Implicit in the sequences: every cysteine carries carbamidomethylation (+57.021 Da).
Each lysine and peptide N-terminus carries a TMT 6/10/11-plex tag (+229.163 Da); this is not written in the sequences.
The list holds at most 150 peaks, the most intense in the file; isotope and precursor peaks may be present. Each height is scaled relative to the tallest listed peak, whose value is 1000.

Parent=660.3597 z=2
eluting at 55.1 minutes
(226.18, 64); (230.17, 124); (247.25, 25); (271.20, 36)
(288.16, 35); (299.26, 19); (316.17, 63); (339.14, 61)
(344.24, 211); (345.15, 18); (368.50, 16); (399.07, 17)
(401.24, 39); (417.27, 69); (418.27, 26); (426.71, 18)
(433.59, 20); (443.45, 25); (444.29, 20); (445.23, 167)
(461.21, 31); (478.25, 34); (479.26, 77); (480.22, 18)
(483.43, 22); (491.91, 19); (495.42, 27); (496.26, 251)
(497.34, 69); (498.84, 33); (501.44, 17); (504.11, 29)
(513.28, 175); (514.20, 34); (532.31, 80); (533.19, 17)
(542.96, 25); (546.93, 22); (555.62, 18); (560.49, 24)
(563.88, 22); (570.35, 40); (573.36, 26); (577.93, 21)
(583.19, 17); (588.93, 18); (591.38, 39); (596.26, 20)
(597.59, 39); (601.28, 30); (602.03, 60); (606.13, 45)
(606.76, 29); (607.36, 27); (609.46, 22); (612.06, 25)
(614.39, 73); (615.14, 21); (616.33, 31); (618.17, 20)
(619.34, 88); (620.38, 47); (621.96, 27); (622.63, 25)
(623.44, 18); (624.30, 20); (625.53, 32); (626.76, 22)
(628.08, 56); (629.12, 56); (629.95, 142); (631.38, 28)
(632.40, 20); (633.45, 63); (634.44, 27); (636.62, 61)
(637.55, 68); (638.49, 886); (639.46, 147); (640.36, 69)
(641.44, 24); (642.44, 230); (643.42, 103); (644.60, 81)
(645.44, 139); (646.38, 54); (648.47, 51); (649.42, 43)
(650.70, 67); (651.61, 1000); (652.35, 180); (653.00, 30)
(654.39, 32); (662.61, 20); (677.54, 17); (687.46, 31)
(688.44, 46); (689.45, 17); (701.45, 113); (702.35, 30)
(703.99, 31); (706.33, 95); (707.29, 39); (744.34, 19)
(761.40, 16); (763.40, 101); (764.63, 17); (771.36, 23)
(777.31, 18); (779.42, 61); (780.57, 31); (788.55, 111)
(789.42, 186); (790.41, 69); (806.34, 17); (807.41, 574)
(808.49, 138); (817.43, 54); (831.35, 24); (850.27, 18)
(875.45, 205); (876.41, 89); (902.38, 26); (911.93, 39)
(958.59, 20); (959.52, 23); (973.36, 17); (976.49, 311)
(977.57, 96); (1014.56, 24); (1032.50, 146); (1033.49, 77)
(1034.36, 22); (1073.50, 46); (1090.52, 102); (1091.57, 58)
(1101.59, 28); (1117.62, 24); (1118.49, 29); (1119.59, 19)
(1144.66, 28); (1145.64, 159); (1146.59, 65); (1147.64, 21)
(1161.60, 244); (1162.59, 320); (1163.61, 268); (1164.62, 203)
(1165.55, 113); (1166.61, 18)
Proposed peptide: NTSSSTPQLR
Probability correct: 0.99
Lower-ranked matches: none found
Chemical formula: C51[13C]4H95N16[15N]O20
Error: +0.4 ppm
Share of listed intensity explained: 44%
Backbone bonds with an ion: 8 of 9
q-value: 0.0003
Source protein: Transient receptor potential cation channel subfamily M member 7 (TRPM7, Q96QT4)
Location: 550-559
Species: Homo sapiens
Neutral mass: 1318.705 Da
Ion assignments: 651.61 is p-H2O^2+, 807.41 is b6, 976.49 is y9, 496.26 is y4-NH3, 344.24 is b1, 875.45 is y8, 789.42 is b6-H2O, 513.28 is y4, 445.23 is b2, 1145.64 is b9, 1032.50 is b8, 808.49 is b6 M+1, 701.45 is y6, 788.55 is y7, 977.57 is y9 M+1, 706.33 is b5, 876.41 is y8 M+1, 619.34 is b4, 532.31 is b3, 1033.49 is b8 M+1, 614.39 is y5, 497.34 is y4-NH3 M+1, 417.27 is a2, 1146.59 is b9 M+1, 316.17 is a1, 620.38 is b4 M+1, 688.44 is b5-H2O, 591.38 is a4, 707.29 is b5 M+1, 271.20 is y2-NH3, 288.16 is y2, 601.28 is b4-H2O, 702.35 is y6 M+1, 1014.56 is b8-H2O, 771.36 is y7-NH3, 959.52 is y9-NH3, 689.45 is b5-H2O M+1, 533.19 is b3 M+1

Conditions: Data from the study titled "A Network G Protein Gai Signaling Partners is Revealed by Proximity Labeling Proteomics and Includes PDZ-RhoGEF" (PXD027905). This one is from Homo sapiens. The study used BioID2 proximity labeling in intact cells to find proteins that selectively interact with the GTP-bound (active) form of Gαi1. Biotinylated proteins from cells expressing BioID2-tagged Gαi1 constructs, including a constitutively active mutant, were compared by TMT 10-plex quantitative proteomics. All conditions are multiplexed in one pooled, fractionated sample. Proteolysis was carried out with trypsin. Acquisition details: instrument Orbitrap Fusion, fragmentation CID. Fragment masses are of low resolution, good to about 0.5 m/z.